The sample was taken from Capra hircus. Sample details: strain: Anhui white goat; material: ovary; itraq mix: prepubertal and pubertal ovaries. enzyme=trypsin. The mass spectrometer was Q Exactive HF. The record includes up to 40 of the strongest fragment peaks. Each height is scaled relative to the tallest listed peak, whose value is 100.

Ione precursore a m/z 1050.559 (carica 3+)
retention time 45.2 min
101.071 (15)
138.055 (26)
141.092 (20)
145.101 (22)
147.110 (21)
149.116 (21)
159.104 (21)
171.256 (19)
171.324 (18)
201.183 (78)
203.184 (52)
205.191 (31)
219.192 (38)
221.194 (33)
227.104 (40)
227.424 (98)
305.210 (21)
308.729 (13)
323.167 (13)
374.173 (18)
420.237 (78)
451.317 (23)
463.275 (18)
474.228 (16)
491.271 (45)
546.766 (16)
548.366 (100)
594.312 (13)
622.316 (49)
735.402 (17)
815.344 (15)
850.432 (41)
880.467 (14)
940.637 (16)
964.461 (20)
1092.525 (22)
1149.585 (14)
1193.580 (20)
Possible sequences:
#1 [+304.2054]-DAMLDNQTPEFFQDVNK[+304.2054]PK[+304.2054] (high)
Mods: an iTRAQ 8-plex tag on the N-terminus, an iTRAQ 8-plex tag on K17 and an iTRAQ 8-plex tag on K19; Formula: C119[13C]21H221N34[15N]3O42S; Theoretical neutral mass: 3148.6631 Da; Matched intensity: 43%; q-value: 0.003; Measured neutral mass: 3148.655 Da; Order not fixed by the main ion series: P9-K17
Fragment assignments: immonium Q (101.07) | cleaved tag (305.21) | internal-PEF (374.17) | b1 (420.24) | y1 (451.32) | a2 (463.28) | b2 (491.27) | y2 (548.37) | a3 (594.31) | b3 (622.32) | b4 (735.40) | b5 (850.43) | b6 (964.46) | b7 (1092.53) | b8 (1193.58)